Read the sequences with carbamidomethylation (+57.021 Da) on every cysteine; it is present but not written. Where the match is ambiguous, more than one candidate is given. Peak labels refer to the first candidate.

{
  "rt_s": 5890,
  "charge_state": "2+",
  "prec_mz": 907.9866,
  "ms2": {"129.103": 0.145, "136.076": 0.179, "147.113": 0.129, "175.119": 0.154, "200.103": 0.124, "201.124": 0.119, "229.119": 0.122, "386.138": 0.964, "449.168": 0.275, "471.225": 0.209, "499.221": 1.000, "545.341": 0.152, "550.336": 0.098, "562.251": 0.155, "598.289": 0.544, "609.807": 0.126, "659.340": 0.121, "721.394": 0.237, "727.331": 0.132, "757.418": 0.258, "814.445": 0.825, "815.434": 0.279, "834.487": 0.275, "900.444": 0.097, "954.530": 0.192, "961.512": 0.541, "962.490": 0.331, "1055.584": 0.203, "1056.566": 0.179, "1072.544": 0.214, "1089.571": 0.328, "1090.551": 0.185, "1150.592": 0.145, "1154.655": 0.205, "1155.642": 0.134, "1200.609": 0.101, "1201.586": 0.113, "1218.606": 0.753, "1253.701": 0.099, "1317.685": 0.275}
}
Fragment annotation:
y1 +R 175.119
y8 954.530
y9 +T 1055.584
y10 +V 1154.655
b3 +[Acetyl]-YQD 449.168
b4 +L 562.251
Imm-Y 136.076
Match: [Acetyl]-YQDLVVTPIQQALER (0.40)
Precursor neutral mass: 1813.959 Da

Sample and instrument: The sample was prepared from Mus musculus. Recorded for this sample: strain: C57BL/6; material: jejunum enterocytes. Protease used: trypsin. Precursors were fragmented using HCD.